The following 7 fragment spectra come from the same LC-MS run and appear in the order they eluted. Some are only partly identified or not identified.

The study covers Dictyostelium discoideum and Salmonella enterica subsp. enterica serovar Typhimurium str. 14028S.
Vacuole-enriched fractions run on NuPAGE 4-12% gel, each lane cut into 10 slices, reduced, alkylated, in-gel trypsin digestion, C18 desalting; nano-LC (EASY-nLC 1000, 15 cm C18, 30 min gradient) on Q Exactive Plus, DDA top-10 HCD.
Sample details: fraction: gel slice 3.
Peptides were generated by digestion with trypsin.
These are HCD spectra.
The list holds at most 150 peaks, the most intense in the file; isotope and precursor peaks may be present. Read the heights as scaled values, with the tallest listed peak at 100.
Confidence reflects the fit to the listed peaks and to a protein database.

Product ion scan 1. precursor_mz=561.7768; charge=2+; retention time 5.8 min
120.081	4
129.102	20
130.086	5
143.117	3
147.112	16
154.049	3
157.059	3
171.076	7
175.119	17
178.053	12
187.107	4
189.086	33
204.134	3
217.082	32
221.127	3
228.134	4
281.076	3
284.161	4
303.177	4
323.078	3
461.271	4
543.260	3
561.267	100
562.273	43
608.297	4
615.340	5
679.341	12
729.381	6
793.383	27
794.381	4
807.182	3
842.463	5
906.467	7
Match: SELNAM[Oxidation]NTVK (confidence 0.98)
PTMs: oxidation on M6 | Formula: C45H79N13O18S | Matched intensity: 44%
Identified fragments:
y1-H2O: 129.102
y1-NH3: 130.086
y1: 147.112
a2: 189.086
b2: 217.082
internal-LN: 228.134
y4: 461.271
y6-CH4SO: 615.340
y6: 679.341
y7-CH4SO: 729.381
y7: 793.383
y7 M+1: 794.381
y8-CH4SO: 842.463
y8: 906.467

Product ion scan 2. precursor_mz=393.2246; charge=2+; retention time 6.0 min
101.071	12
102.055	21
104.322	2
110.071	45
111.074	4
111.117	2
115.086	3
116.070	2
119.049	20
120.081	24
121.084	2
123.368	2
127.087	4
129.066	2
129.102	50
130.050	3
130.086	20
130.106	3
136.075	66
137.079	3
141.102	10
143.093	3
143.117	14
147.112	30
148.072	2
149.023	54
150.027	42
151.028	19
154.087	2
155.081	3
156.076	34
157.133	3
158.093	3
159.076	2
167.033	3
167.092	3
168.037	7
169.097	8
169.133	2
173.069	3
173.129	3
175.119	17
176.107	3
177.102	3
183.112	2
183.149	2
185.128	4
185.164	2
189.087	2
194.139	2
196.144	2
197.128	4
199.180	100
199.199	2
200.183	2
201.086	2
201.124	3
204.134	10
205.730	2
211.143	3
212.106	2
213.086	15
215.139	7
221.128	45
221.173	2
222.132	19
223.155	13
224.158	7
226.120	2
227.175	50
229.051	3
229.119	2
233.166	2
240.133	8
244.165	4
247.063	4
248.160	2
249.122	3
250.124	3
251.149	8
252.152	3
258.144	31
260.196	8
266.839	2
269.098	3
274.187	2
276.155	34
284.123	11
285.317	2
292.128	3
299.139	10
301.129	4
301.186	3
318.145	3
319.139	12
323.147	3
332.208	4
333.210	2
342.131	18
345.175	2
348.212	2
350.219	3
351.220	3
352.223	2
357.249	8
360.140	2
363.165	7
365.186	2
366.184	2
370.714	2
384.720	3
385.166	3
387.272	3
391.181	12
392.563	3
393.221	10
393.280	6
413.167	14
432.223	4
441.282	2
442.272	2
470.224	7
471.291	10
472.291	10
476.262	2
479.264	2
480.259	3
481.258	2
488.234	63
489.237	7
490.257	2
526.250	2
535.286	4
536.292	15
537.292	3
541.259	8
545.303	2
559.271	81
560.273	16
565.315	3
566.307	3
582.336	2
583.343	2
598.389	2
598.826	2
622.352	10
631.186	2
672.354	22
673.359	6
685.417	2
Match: LLAPDEK (confidence 0.98)
PTMs: none | Formula: C35H60N8O12 | Matched intensity: 42%
Identified fragments:
E immonium: 102.055
y1-H2O: 129.102
y1-NH3: 130.086
y1-H2O M+1: 130.106
y1: 147.112
a2: 199.180
a2 M+1: 200.183
b2: 227.175
y2-H2O: 258.144
y2: 276.155
internal-APD: 284.123
internal-PDE: 342.131
y3: 391.181
parent 2+: 393.221
internal-APDE: 413.167
y4-H2O: 470.224
y4: 488.234
y4 M+1: 489.237
y5-H2O: 541.259
y5: 559.271
y5 M+1: 560.273
y6: 672.354
y6 M+1: 673.359

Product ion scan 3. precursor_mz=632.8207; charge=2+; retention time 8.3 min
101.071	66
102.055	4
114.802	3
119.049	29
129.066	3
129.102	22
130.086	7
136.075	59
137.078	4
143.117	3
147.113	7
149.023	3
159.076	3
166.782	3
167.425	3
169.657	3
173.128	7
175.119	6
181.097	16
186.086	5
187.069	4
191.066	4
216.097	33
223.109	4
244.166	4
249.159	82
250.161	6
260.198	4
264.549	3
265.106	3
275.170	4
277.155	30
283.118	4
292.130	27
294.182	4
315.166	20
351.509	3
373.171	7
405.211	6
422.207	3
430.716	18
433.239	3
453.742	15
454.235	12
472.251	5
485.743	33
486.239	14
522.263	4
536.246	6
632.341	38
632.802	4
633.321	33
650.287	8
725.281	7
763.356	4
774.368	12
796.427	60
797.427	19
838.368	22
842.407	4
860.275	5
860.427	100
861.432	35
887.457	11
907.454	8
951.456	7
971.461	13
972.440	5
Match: IYQPLNNM[Oxidation]GAK (confidence 0.98)
PTMs: oxidation on M8 | Formula: C55H89N15O17S | Matched intensity: 56%
Identified fragments:
Q immonium: 101.071
y1-H2O: 129.102
y1-NH3: 130.086
Y immonium: 136.075
Y immonium M+1: 137.078
y1: 147.113
a2: 249.159
a2 M+1: 250.161
y3: 275.170
b2: 277.155
b3: 405.211
y4: 422.207
y8 2+: 430.716
y5-CH4SO: 472.251
y5: 536.246
y6: 650.287
y8-CH4SO: 796.427
y8-CH4SO M+1: 797.427
y8: 860.427
y8 M+1: 861.432
y9-NH3: 971.461
b8-H2O: 972.440

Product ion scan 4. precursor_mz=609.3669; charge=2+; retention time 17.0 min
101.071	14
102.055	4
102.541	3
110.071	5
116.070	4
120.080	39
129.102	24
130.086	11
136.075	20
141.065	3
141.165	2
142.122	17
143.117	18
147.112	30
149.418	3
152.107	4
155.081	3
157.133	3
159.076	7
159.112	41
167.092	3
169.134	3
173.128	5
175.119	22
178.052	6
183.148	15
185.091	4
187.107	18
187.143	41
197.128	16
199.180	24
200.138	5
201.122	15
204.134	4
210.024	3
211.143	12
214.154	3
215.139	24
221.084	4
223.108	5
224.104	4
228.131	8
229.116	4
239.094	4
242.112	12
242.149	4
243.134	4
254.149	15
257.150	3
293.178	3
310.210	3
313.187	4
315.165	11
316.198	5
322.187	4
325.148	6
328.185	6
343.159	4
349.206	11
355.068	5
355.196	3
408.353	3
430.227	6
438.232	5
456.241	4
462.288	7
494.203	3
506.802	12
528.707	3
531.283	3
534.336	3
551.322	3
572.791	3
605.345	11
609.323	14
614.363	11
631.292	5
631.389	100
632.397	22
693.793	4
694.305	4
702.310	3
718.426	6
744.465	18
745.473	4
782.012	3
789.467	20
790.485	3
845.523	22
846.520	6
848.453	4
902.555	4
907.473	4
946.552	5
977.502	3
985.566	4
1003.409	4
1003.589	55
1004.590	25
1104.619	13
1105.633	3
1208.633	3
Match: LTGTTIPLVFR (confidence 0.98)
PTMs: none | Formula: C57H96N14O15 | Matched intensity: 44%
Identified fragments:
F immonium: 120.080
y1: 175.119
a2: 187.143
b2-H2O: 197.128
b2: 215.139
b3-H2O: 254.149
internal-PLV: 310.210
y5 2+: 316.198
y2: 322.187
b4-H2O: 355.196
b5-H2O: 456.241
y4: 534.336
y5-NH3: 614.363
y5: 631.389
y5 M+1: 632.397
y6: 744.465
y6 M+1: 745.473
y7: 845.523
y7 M+1: 846.520
y8: 946.552
y9-H2O: 985.566
y9: 1003.589
y9 M+1: 1004.590
y10: 1104.619

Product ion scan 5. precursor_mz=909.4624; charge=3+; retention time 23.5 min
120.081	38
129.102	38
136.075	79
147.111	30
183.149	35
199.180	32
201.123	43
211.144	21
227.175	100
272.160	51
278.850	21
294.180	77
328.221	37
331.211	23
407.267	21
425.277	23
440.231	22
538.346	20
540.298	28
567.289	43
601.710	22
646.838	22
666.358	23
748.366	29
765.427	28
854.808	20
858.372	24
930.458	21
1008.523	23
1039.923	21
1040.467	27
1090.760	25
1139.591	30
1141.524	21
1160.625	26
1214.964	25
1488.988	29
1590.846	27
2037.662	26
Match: no confident match

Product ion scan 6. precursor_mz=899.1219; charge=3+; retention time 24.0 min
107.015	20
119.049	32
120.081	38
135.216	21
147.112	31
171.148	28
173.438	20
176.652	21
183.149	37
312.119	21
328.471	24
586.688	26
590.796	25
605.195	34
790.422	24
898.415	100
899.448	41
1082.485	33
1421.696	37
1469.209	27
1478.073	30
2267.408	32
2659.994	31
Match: unassigned

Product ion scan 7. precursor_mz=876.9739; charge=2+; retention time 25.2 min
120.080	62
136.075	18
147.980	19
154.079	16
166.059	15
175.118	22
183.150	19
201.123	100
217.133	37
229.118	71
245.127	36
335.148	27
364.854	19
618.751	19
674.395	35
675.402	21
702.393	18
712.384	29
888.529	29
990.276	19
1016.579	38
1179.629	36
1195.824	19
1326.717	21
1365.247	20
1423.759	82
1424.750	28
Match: DLTPFYQTILLIC[Carbamidomethyl]R (confidence 0.98)
PTMs: carbamidomethylation on C13 | Formula: C81H129N19O22S | Matched intensity: 79%
Identified fragments:
F immonium: 120.080
Y immonium: 136.075
y1: 175.118
a2: 201.123
internal-PF-CO: 217.133
b2: 229.118
internal-PF: 245.127
y2: 335.148
y5: 674.395
y5 M+1: 675.402
y11 2+: 712.384
y7: 888.529
y8: 1016.579
y9: 1179.629
y10: 1326.717
y11: 1423.759
y11 M+1: 1424.750